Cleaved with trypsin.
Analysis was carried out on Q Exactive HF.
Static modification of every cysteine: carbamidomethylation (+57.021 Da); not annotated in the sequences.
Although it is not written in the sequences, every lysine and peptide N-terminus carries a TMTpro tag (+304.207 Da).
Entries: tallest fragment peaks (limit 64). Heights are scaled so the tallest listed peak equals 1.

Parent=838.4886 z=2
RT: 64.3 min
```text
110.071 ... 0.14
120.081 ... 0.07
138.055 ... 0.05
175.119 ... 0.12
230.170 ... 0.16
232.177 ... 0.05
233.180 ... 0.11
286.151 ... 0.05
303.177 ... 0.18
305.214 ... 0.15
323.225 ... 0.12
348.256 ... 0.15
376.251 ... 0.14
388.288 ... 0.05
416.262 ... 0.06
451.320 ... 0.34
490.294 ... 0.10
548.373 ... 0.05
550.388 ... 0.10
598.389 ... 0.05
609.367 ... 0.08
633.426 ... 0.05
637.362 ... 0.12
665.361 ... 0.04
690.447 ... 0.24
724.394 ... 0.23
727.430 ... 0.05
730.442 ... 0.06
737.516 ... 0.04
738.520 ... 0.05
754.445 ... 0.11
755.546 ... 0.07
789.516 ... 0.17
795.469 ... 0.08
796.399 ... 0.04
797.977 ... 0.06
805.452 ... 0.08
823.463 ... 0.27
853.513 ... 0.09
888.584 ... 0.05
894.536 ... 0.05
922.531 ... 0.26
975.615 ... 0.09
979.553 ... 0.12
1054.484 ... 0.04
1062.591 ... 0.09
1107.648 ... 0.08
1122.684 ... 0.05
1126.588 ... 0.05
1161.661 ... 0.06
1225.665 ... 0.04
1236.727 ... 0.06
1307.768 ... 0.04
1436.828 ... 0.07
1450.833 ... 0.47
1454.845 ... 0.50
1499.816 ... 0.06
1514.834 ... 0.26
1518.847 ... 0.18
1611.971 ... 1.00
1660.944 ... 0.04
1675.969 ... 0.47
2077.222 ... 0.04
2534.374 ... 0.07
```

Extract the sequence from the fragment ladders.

The precursor sits at m/z 838.4886 with charge 2+, so the neutral mass is 1674.963 Da.

y fragments, read from the C-terminus, starting with one water and one proton (19.018):
y1 451.320: +432.302 = K(+304.21)
y2 550.388: +99.068 = V
y4 754.445: +204.057 = possibly G + M(+15.99) (order not shown)
y5 853.513: +99.068 = V
Whole peptide (MH+) minus the last y ion: 822.46 = a stretch of undetermined residues

b series (read from the N-terminus; start 1.007, a proton):
b1 376.251: +375.244 = A with the terminal +304.21
b2 490.294: +114.043 = N
b3 637.362: +147.068 = F
b4 724.394: +87.032 = S
b5 823.463: +99.069 = V
b6 922.531: +99.068 = V
b7 979.553: +57.022 = G
b8 1126.588: +147.035 = M(+15.99)
b9 1225.665: +99.077 = V
Delta (MH+ - H2O - last b): 432.29 = K(+304.21)

Peptide: ANFSVVGM(+15.99)VK | calculated mass: 1674.962 Da.

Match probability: 0.99
Interpreted peaks:
120.08: imm F
305.21: whole tag
348.26: a1
376.25: b1
451.32: y1
490.29: b2
550.39: y2
609.37: a3
633.43: y3-CH4SO
637.36: b3
690.45: y4-CH4SO
724.39: b4
754.45: y4
789.52: y5-CH4SO
795.47: a5
805.45: b5-H2O
823.46: b5
853.51: y5
888.58: y6-CH4SO
894.54: a6
922.53: b6
975.62: y7-CH4SO
979.55: b7
1062.59: b8-CH4SO
1122.68: y8-CH4SO
1126.59: b8
1161.66: b9-CH4SO
1225.67: b9
1236.73: y9-CH4SO
1675.97: precursor